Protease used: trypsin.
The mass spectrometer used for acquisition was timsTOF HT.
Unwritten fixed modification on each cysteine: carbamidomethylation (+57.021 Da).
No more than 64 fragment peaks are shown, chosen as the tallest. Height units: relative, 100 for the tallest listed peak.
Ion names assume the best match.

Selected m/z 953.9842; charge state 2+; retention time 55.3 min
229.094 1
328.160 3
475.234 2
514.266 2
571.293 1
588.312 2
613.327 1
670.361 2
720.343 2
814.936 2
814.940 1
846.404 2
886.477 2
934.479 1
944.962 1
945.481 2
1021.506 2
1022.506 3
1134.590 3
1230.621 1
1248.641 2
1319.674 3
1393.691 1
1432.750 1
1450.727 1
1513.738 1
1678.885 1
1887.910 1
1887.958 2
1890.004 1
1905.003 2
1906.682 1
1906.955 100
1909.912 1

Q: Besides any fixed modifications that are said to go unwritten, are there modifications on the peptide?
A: None.

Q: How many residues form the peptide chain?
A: 17 amino acid residues.

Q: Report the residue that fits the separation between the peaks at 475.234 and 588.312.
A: Gap of 113.078 observed, consistent with residue mass 113.084 for leucine or isoleucine (L/I).

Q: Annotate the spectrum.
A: 720.34 is y6, 934.48 is y8, 1021.51 is y9, 1134.59 is y10, 1248.64 is y11, 1319.67 is y12, 1432.75 is y13, 1678.89 is y15, 229.09 is b2, 328.16 is b3, 475.23 is b4, 588.31 is b5, 886.48 is b8, 1230.62 is y11-H2O, 571.29 is b5-NH3, 945.48 is precursor-NH3++, 1022.51 is y9 isotope

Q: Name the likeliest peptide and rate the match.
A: NNVFLANLSTIDDTIEK (90%)

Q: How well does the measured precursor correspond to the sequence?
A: From the calculated m/z, 953.9915, an error of -7.6 ppm follows.

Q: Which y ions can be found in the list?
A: y6, y8, y9, y10, y11, y12, y13 and y15.

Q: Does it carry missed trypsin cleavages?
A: No missed cleavages.